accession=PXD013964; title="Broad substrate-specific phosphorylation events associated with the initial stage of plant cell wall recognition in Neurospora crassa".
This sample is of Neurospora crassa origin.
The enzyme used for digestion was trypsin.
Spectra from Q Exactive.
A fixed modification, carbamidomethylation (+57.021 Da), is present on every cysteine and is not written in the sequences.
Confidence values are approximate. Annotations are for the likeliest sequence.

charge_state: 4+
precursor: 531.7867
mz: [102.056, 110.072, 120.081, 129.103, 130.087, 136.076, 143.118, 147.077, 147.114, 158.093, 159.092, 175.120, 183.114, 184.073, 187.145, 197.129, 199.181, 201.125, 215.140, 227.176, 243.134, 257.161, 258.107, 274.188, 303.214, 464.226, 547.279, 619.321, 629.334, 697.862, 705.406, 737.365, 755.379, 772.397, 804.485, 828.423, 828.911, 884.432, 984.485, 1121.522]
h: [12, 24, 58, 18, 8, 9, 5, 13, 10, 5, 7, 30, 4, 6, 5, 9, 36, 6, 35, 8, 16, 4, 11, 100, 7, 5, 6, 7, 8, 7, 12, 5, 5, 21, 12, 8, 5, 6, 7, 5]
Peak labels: 175.120 [y1], 274.188 [y2], 772.397 [y7], 629.334 [y11^2], 697.862 [y12^2], 828.423 [y14^2], 227.176 [b2], 158.093 [y1-NH3], 257.161 [y2-NH3], 199.181 [a2], 187.145 [int(TL-CO)], 197.129 [int(TL-H2O)], 215.140 [int(TL)], 243.134 [int(LE)], 102.056 [imm(E)], 110.072 [imm(H)], 120.081 [imm(F)]
Putative peptide: LLEIFNHTLRDPQSADVR (90%)
Elemental formula: C93H150N28O29; Theoretical neutral mass: 2123.1124 Da; Precursor error: +2.5 ppm; Share of listed intensity explained: 68%; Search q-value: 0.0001; From protein: Karyopherin Kap123 (NCU05650, Q7S610); Order not fixed by the main ion series: E3-I4, F5-N6, T8-D11, P12-D16